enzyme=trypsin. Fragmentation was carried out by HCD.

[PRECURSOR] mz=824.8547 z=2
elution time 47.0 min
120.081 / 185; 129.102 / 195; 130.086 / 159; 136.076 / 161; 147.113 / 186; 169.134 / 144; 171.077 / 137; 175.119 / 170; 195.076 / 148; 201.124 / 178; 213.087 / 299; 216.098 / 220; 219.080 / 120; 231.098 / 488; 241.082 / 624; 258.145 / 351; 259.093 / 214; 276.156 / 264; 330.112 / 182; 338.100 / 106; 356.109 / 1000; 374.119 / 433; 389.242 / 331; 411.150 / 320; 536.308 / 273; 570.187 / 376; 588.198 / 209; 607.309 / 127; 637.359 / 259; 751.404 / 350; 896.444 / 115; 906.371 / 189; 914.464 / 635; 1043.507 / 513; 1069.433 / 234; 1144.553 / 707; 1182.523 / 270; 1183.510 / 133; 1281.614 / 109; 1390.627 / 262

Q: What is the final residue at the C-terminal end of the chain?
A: Lysine (K)

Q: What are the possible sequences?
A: EEDMTEYNTFIEK - 99%

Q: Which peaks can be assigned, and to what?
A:
- immonium F, 120.081
- y(1)-H2O, 129.102
- y(1)-NH3, 130.086
- immonium Y, 136.076
- y(1), 147.113
- internal NT, 216.098
- a(2), 231.098
- b(2)-H2O, 241.082
- y(2)-H2O, 258.145
- b(2), 259.093
- y(2), 276.156
- b(3)-H2O, 356.109
- b(3), 374.119
- y(3), 389.242
- y(4), 536.308
- b(5)-H2O, 588.198
- y(5), 637.359
- y(6), 751.404
- y(7)-H2O, 896.444
- y(7), 914.464
- y(8), 1043.507
- y(9), 1144.553
- y(11), 1390.627